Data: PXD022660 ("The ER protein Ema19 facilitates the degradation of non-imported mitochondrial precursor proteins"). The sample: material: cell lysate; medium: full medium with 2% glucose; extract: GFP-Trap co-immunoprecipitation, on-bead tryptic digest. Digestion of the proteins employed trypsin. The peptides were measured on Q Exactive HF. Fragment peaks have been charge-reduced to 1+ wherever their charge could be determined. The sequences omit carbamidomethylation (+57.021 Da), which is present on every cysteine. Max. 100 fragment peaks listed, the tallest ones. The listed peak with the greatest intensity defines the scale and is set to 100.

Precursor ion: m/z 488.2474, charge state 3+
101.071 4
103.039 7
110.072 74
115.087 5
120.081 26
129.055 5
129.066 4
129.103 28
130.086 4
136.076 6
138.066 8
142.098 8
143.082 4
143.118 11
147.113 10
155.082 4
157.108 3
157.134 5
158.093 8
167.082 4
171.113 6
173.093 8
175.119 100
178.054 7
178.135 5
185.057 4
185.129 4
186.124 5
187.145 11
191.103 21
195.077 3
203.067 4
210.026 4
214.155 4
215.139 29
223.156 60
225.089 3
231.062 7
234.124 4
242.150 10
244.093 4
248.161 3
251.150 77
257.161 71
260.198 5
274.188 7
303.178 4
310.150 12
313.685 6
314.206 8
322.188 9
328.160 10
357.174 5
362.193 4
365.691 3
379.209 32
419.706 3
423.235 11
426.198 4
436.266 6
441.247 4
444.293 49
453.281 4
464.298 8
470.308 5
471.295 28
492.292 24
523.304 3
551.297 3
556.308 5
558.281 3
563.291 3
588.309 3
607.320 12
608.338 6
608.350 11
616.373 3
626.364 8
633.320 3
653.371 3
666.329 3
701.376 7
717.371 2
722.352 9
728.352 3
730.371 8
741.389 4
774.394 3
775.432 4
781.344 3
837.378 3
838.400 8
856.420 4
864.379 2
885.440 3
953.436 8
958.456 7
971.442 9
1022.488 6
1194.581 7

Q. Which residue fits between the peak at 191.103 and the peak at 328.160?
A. The peaks are 137.057 apart, matching histidine (H) with residue mass 137.059.

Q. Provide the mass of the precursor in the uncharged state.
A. A neutral mass of 1461.720 Da follows from (m/z − 1.00728) × 3.

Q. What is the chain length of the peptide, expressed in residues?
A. Residue count: 14.

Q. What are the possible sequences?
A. HLAGIDDDGKLHTA (prob. 0.99)

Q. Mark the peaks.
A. 191.103 [y2+], 328.160 [y3+], 441.247 [y4+], 626.364 [y6+], 313.685 [y6++], 741.389 [y7+], 856.420 [y8+], 971.442 [y9+], 251.150 [b2+], 322.188 [b3+], 379.209 [b4+], 492.292 [b5+], 607.320 [b6+], 722.352 [b7+], 837.378 [b8+], 1022.488 [b10+], 173.093 [y2-H2O+], 310.150 [y3-H2O+], 423.235 [y4-H2O+], 608.350 [y6-H2O+], 362.193 [y7-H2O++], 838.400 [y8-H2O+], 419.706 [y8-H2O++], 953.436 [y9-H2O+], 1194.581 [y12-H2O+], 223.156 [a2+], 464.298 [a5+], 101.071 [int AG-CO], 129.066 [int AG], 143.118 [int GI-CO], 157.134 [int LA-CO], 171.113 [int GI], 185.129 [int LA], 186.124 [int GK], 203.067 [int DD-CO], 231.062 [int DD], 242.150 [int LAG], 357.174 [int AGID], 436.266 [int GKLH], 110.072 [immonium H]

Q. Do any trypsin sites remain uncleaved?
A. 1, C-terminal to K10.

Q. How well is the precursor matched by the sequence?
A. Theoretical m/z 488.2477; mass error -0.6 ppm.